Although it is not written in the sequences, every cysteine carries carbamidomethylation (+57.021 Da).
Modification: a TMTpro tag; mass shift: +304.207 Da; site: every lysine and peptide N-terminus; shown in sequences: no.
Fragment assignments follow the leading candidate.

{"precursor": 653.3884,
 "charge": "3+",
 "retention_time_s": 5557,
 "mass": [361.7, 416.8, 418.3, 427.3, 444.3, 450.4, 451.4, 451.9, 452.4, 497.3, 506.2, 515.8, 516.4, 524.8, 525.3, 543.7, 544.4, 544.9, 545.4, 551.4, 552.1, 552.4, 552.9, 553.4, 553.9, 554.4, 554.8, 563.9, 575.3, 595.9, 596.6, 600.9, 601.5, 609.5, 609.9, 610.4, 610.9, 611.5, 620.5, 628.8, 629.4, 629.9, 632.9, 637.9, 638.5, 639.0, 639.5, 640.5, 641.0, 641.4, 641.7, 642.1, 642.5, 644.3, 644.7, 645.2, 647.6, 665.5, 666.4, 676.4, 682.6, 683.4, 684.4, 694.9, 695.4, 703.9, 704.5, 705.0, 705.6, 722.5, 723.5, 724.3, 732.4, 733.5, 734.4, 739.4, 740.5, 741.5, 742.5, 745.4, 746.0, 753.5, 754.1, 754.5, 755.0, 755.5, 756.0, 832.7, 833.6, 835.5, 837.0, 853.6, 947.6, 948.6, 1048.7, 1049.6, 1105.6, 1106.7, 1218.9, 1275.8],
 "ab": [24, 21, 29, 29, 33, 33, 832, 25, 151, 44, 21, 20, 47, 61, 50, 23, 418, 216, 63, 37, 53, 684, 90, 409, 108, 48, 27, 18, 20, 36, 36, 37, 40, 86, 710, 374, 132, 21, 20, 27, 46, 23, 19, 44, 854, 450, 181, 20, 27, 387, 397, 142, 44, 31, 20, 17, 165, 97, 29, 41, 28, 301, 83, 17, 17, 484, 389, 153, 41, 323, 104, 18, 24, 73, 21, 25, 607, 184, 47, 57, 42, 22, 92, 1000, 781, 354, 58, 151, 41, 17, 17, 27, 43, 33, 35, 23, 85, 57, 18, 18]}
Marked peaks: 451.4 = y1, 552.4 = y2, 683.4 = y3, 740.5 = y4, 853.6 = y5, 620.5 = b3, 733.5 = b4, 832.7 = b5, 947.6 = b6, 1048.7 = b7, 524.8 = b7++, 1105.6 = b8, 1218.9 = b9, 609.9 = b9++, 1275.8 = b10, 638.5 = b10++, 703.9 = b11++, 754.5 = b12++, 665.5 = y3-H2O, 722.5 = y4-H2O, 544.4 = b8-H2O++, 647.6 = precursor-H2O+++, 684.4 = y3 13C, 734.4 = b4 13C, 741.5 = y4 13C, 833.6 = b5 13C, 948.6 = b6 13C, 1049.6 = b7 13C, 1106.7 = b8 13C
Sequences that fit:
- TLTLVDTGIGMTK, low
- TLTIVDTGIGMTK, low
The sequence fits with Ile and with Leu.
Observed mass: 1957.143 Da

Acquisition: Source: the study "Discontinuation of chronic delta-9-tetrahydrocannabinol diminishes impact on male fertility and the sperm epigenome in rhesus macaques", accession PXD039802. Sampled organism(s): Macaca mulatta. Sample conditions: run type: fraction series; material: seminal fluid; mixed conditions: pre-THC, moderate THC, heavy THC and post-discontinuation samples plus pooled reference. Peptides were produced with trypsin as the protease. Spectra were acquired on Orbitrap Fusion. MS2 resolution: low (0.5 m/z tolerance).